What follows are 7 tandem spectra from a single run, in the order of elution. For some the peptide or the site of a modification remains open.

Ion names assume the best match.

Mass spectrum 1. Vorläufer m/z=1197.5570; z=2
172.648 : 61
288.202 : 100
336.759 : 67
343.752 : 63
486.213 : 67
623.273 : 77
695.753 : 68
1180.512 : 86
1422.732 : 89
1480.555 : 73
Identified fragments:
  288.20 y2 +LR
  1422.73 y12
  486.21 b4
  623.27 b5 +H
First choice: GYHQHAYDGKDYISLNEDLR, low, 60%; anything else, low, 40%
Observed mass: 2393.099 Da

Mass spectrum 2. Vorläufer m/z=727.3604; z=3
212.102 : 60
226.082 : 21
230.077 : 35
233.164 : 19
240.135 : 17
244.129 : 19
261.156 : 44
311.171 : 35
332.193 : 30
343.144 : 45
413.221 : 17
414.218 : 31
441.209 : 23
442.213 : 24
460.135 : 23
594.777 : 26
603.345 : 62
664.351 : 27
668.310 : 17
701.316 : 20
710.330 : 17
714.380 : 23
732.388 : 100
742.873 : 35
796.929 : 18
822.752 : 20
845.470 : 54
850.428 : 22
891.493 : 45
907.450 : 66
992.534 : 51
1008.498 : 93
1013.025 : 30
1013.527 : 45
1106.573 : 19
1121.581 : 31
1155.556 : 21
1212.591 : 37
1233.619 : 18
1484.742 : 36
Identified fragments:
  261.16 y2 +NK
  332.19 y3 +A
  603.35 y6 +GTL
  732.39 y7 +E
  845.47 y8 +I
  992.53 y9 +F
  1121.58 y10 +E
  796.93 y14++
  230.08 b2 +ND
  460.14 b4 +DD
  701.32 b6 +KL
  594.78 b10++
  668.31 b11++ +F
  244.13 y2-NH3
  714.38 y7-H2O
First choice: NDDDKLTEKEFIEGTLANK, high, 99%
Chemical formula: C93H150N24O36; Explained intensity: 40%; Cleavages seen: 11 of 18; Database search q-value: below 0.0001; Protein: Recoverin (RCVRN, P35243); Residues: 162-180; Observed mass: 2179.059 Da; Order not shown by the fragments: N1-D2, T7-K9, G14-L16, N18-K19
Likely co-fragmented peptide: MPNVPNTQPAIMKPTEEHPAYTQIAK (4+), giving b3 343.14, b4 442.21, y8 891.49, y13 1484.74

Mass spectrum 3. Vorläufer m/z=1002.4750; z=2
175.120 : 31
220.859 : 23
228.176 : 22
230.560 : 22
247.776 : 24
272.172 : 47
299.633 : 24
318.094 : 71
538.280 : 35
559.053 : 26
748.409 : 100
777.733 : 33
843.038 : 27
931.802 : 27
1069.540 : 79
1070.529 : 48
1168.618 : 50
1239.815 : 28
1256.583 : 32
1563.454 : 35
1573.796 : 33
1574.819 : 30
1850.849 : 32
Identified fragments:
  175.12 y1 +R
  538.28 y4 +PEH
  748.41 y6 +PL
  1069.54 y9 +SAY
  1168.62 y10 +V
  1573.80 y13 +YNQ
  318.09 b3 +SDD
First choice: SDDIYNQVSAYPLPEHR, fairly high, 90%
Chemical formula: C88H130N24O30; Explained intensity: 45%; Cleavages seen: 7 of 16; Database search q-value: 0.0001; Protein: WASH complex subunit 5 (WASHC5, Q12768); Residues: 231-247; Observed mass: 2002.935 Da; Order not shown by the fragments: S1-D3, Y5-Q7, S9-Y11, P12-L13, P14-H16

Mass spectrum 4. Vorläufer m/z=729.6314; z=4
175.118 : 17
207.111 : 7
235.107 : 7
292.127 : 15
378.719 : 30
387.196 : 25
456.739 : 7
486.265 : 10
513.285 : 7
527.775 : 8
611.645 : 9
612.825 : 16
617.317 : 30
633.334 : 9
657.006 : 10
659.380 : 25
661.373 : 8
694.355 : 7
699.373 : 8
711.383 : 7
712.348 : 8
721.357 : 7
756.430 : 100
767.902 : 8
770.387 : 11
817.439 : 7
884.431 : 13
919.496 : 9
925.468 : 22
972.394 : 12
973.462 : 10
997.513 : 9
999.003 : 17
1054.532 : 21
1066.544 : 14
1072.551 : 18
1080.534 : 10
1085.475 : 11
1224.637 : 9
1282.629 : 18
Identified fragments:
  175.12 y1 +R
  659.38 y6
  756.43 y7 +P
  378.72 y7++
  919.50 y8 +Y
  1282.63 y11 +TDF
  661.37 b6
  456.74 b8++ +HN
  513.29 b9++ +L
  699.37 b12++ +LVC[Carbamidomethyl]
  767.90 b13++ +H
  817.44 b14++ +V
  925.47 b16++ +TD
  617.32 b16+++
  999.00 b17++ +F
  1080.53 b18++ +Y
First choice: KGPLQHHNLLVC[Carbamidomethyl]HVTDFYPGSIQVR, fairly high, 90%
Chemical formula: C131H203N39O35S; Explained intensity: 54%; Cleavages seen: 11 of 24; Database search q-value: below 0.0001; Protein: HLA class II histocompatibility antigen, DP beta 1 chain (HLA-DPB1, P04440); Residues: 133-157; Observed mass: 2914.496 Da; Order not shown by the fragments: K1-H6, H7-N8, L10-C12, T15-D16, G20-V24

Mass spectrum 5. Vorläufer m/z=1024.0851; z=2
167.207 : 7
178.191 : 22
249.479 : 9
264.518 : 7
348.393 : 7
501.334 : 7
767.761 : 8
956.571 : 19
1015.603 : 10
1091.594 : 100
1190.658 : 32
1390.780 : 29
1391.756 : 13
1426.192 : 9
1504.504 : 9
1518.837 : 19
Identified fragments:
  1091.59 y10
  1190.66 y11 +V
  1390.78 y13 +SI
  1518.84 y14 +Q
  956.57 b9
First choice: KISSIQSIVPALEIANAHR, low, 60%; anything else, low, 40%
Observed mass: 2046.156 Da

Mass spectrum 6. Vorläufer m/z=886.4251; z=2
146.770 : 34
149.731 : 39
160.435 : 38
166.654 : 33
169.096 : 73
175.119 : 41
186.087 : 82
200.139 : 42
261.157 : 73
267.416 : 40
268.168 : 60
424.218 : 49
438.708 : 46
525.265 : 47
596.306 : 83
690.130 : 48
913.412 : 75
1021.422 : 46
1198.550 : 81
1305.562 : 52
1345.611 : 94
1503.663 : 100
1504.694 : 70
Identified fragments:
  261.16 y2 +NK
  424.22 y3 +Y
  525.27 y4 +T
  596.31 y5 +A
  913.41 y7 +WM
  1198.55 y10 +GEV
  1345.61 y11 +F
  186.09 internal GAG
First choice: LGAGQFGEVWMATYNK, fairly high, 90%
Chemical formula: C81H118N20O23S; Explained intensity: 43%; Cleavages seen: 7 of 15; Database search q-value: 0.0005; Protein: Tyrosine-protein kinase HCK (HCK, P08631); Residues: 268-283; Observed mass: 1770.836 Da; Order not shown by the fragments: L1-Q5, G7-V9, W10-M11, N15-K16

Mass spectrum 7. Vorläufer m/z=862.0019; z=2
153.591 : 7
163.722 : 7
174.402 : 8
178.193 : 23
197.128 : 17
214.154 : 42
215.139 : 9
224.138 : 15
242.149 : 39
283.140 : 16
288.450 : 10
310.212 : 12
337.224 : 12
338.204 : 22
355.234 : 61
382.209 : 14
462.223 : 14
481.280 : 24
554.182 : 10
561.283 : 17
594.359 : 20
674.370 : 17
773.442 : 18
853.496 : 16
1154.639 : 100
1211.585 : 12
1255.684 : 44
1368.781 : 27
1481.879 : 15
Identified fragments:
  462.22 y4
  561.28 y5 +V
  674.37 y6 +I
  773.44 y7 +V
  1154.64 y11
  1255.68 y12 +T
  1368.78 y13 +L
  1481.88 y14 +L
  242.15 b2 +QL
  355.23 b3 +L
  224.14 b2-H2O
  337.22 b3-H2O
  338.20 b3-NH3
  214.15 a2
  853.50 prec-NH3++
  197.13 internal LT-H2O
  215.14 internal LT
  283.14 internal PNA
  382.21 internal PNAV
  594.36 internal PNAVVI
First choice: QLLLTPNAVVIVEDAK, high, 99%
Chemical formula: C78H135N19O24; Explained intensity: 83%; Cleavages seen: 8 of 15; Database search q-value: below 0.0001; Protein: Unconventional myosin-Ic (MYO1C, O00159); Residues: 939-954; Observed mass: 1721.989 Da; Order not shown by the fragments: Q1-L2, P6-V9, E13-K16

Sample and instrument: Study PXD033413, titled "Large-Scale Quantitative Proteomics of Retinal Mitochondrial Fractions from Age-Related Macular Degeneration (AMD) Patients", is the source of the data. The sample was taken from Homo sapiens. Enzymatic digestion was performed using trypsin. These spectra were measured on Orbitrap Fusion Lumos.